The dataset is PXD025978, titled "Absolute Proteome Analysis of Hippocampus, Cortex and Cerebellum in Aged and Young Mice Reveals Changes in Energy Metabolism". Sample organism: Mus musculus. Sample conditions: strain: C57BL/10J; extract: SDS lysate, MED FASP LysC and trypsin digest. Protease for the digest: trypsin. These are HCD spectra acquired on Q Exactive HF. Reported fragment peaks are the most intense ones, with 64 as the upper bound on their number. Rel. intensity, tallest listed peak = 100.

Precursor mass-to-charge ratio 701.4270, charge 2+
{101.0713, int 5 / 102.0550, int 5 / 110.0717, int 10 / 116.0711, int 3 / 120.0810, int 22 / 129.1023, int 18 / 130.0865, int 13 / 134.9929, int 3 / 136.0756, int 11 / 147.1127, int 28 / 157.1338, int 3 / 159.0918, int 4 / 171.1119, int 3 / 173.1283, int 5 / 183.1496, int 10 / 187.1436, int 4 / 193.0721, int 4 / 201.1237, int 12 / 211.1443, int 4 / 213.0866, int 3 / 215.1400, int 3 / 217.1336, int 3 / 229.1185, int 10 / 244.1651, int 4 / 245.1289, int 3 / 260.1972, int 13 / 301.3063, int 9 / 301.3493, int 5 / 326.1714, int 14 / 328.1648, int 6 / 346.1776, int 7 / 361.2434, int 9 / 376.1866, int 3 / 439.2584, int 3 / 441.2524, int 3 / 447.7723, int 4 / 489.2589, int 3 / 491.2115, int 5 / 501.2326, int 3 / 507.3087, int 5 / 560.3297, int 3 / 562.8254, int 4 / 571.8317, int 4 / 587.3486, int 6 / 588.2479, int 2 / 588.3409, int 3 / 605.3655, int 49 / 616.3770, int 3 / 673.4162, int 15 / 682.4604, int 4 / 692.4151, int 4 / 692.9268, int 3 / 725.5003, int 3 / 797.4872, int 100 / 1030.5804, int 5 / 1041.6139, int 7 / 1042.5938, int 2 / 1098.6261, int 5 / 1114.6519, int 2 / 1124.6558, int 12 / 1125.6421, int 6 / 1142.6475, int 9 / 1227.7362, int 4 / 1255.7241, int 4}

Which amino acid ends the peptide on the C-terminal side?
Lysine [K].

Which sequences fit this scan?
1. ISIRVLDPFTIK | 99%

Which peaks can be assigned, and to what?
m/z 120.0810: imm. F
m/z 129.1023: y1-18
m/z 130.0865: y1-17
m/z 147.1127: y1
m/z 173.1283: a2
m/z 187.1436: TI-28 internal
m/z 201.1237: b2
m/z 213.0866: DP internal
m/z 215.1400: TI internal
m/z 217.1336: PF-28 internal
m/z 229.1185: LD internal
m/z 245.1289: PF internal
m/z 260.1972: y2
m/z 326.1714: LDP internal
m/z 328.1648: PFT-18 internal
m/z 346.1776: PFT internal
m/z 361.2434: y3
m/z 439.2584: b8-17^2+
m/z 447.7723: b8^2+
m/z 562.8254: b10-18^2+
m/z 571.8317: b10^2+
m/z 587.3486: y5-18
m/z 588.3409: y5-17
m/z 605.3655: y5
m/z 682.4604: b6
m/z 692.4151: precursor-18^2+
m/z 797.4872: b7
m/z 1041.6139: b9
m/z 1124.6558: b10-18
m/z 1125.6421: b10-17
m/z 1142.6475: b10
m/z 1255.7241: b11

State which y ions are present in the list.
y1, y2, y3 and y5.

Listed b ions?
b2, b6, b7, b8, b9, b10 and b11.